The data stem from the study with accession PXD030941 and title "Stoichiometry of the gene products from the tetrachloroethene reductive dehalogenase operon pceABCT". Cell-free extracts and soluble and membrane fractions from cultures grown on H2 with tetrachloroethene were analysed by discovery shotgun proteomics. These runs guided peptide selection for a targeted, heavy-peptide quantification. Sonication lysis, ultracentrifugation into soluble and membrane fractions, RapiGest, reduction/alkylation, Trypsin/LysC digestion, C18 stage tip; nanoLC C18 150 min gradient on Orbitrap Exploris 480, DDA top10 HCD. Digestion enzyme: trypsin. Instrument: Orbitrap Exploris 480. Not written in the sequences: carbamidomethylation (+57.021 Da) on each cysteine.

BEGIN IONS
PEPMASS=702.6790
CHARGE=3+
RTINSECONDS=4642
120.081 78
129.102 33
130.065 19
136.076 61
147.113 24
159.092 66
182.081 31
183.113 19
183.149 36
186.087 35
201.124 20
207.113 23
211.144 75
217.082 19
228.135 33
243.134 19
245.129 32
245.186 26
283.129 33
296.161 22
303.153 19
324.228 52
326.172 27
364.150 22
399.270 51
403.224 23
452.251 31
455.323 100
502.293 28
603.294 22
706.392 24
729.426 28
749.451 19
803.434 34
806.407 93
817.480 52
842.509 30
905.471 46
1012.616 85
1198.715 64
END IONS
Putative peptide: ANVEPFVEEWVCESLGLK
Est. probability: 60%
Competing matches: another sequence or form (prob. 40%)
Neutral mass: 2105.015 Da
Fragment annotation: 806.407 (y7+), 120.081 (immonium F), 159.092 (immonium W), 905.471 (y8+), 186.087 (b2+), 129.102 (y1-H2O+), 326.172 (VEP internal), 147.113 (y1+)